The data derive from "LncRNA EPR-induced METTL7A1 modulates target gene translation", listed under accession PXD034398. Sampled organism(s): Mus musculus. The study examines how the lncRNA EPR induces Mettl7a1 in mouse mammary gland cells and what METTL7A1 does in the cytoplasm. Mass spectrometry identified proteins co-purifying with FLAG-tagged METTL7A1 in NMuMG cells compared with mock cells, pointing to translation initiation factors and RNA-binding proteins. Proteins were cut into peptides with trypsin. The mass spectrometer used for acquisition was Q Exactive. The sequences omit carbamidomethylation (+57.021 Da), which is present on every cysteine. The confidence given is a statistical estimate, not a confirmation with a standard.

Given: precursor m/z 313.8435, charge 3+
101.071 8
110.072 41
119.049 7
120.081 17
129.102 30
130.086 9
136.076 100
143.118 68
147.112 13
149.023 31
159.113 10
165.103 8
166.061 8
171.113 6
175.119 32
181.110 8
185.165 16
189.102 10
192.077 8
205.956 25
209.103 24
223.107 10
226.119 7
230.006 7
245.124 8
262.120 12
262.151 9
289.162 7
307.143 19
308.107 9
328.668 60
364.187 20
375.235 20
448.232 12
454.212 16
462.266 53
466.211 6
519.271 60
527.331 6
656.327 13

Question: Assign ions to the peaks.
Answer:
175.119 → y1
448.232 → y3
519.271 → y4
656.327 → y5
328.668 → y5 2+
364.187 → y6 2+
185.165 → a2
110.072 → imm(H)

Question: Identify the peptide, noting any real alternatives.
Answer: LVAHACLR (confidence 0.99)

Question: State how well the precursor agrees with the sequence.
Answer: The deviation from the calculated m/z of 313.8446 is -3.5 ppm.

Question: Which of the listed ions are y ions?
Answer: y1, y3, y4, y5 and y6.

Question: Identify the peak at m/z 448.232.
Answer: The signal at m/z 448.232 corresponds to y3, namely the last 3 residues (CLR), charge 1+.

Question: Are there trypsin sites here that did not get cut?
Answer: No.